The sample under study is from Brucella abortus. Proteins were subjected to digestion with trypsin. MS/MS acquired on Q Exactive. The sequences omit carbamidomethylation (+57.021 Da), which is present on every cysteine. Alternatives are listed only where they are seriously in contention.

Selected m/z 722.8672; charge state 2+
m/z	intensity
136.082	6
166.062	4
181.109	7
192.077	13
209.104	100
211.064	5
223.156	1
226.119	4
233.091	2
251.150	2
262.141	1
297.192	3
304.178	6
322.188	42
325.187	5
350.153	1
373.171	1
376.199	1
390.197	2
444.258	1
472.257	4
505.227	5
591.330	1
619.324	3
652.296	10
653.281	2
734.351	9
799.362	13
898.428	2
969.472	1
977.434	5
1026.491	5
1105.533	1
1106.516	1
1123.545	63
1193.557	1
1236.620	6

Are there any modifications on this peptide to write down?
No, nothing to report.

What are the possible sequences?
AHIPGAVFFDQDK
Match probability: 99%

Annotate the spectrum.
y2	262.14
y3	390.20
y4	505.23
y5	652.30
y6	799.36
y7	898.43
y8	969.47
y9	1026.49
y10	1123.55
y11	1236.62
b2	209.10
b3	322.19
y3-NH3	373.17
y10-H2O	1105.53
y10-NH3	1106.52
b3-H2O	304.18
a2	181.11
HI-CO internal	223.16
PGA internal	226.12
HI internal	251.15
PGAV internal	325.19
PGAVF internal	472.26
PGAVFF internal	619.32

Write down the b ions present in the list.
b2 and b3.

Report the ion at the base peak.
The identity of the m/z 209.104 peak is b2: the first 2 residues (AH), charge 1+.

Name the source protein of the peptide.
3-mercaptopyruvate sulfurtransferase (BruAb1_1060, Q57D76), residues 46 to 58.

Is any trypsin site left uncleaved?
None were missed.